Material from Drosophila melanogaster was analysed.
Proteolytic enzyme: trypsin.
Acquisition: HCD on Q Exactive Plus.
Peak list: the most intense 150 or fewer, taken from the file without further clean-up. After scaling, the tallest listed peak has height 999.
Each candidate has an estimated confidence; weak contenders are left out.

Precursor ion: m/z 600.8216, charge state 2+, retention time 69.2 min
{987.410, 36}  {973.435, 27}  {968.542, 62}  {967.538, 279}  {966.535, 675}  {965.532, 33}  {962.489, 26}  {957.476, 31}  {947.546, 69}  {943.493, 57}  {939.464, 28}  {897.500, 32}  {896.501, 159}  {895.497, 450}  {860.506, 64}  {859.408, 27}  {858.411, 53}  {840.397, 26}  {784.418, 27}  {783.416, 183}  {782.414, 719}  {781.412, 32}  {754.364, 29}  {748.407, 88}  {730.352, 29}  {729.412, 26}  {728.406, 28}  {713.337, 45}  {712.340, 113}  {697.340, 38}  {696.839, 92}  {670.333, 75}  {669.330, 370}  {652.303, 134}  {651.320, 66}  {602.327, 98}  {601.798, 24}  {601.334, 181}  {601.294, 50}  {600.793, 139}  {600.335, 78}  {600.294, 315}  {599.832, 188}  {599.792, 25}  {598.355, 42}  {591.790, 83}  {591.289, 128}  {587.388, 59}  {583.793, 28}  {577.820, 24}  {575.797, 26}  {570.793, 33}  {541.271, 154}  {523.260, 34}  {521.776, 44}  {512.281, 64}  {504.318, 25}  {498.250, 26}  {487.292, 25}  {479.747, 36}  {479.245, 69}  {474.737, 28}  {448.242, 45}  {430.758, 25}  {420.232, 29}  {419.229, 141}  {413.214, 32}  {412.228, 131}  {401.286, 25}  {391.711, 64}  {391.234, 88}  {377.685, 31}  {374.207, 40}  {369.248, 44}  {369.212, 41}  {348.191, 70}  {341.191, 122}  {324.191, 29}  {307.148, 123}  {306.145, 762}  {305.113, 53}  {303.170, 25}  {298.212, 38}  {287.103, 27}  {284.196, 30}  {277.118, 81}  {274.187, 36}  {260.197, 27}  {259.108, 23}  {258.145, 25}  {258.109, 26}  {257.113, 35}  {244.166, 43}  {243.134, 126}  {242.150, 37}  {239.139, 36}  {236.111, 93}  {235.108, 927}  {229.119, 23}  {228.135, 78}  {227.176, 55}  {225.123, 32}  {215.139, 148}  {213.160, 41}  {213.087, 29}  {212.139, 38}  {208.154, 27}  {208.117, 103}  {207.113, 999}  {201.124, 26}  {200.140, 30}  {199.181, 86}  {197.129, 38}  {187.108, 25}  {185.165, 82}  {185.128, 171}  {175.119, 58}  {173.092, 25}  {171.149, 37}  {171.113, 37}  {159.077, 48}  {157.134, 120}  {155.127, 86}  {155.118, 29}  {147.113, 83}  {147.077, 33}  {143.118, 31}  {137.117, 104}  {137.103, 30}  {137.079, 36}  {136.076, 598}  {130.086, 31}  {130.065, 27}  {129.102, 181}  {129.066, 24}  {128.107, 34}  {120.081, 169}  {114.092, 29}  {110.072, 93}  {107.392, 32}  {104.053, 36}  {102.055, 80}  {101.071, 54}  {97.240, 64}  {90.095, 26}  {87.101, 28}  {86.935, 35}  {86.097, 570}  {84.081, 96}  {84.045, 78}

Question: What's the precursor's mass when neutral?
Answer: 1199.629 Da, where the mass equals 2 times (m/z − 1.00728).

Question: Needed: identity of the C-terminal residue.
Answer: Residue: lysine (K).

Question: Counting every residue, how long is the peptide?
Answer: It has 11 residues.

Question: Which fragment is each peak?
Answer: 155.127 y(1) +K[Label:13C(6)15N(2)]; 341.191 y(3) +GE; 412.228 y(4) +A; 541.271 y(5) +E; 669.330 y(6) +Q; 782.414 y(7) +L; 391.711 y(7)++; 895.497 y(8) +L; 966.535 y(9) +A; 235.108 b(2) +AY; 306.145 b(3) +A; 419.229 b(4) +L; 137.117 y(1)-H2O; 523.260 y(5)-H2O; 651.320 y(6)-H2O; 652.303 y(6)-NH3; 207.113 a(2); 391.234 a(4); 129.066 int(AG); 157.134 int(AL-CO); 185.128 int(AL); 199.181 int(LL-CO); 227.176 int(LL); 242.150 int(LQ); 258.109 int(QE); 298.212 int(ALL); 348.191 int(YAL); 84.045 Imm-E-H2O; 86.097 Imm-L/I; 101.071 Imm-Q; 102.055 Imm-E; 136.076 Imm-Y; 87.101 Imm-L/I iso1; 137.079 Imm-Y iso1; 208.117 a(2) iso1; 236.111 b(2) iso1; 307.148 b(3) iso1; 420.232 b(4) iso1; 670.333 y(6) iso1; 783.416 y(7) iso1; 784.418 y(7) iso2; 896.501 y(8) iso1; 897.500 y(8) iso2; 967.538 y(9) iso1; 968.542 y(9) iso2

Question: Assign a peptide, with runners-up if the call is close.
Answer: AYALLQEAGEK[Label:13C(6)15N(2)]
ID confidence: almost certain
Not ruled out: none

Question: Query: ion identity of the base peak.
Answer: m/z 207.113 is due to a(2), that is, the first 2 residues (AY), charge 1+, minus CO.

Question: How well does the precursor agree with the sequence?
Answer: The theoretical value, m/z 600.8212, yields a relative error of +0.7 ppm.

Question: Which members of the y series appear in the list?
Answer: y1, y3, y4, y5, y6, y7, y8 and y9.

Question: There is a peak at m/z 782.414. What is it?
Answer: Ion: y(7). m/z: 782.414. Corresponds to the last 7 residues (LQEAGEK), charge 1+.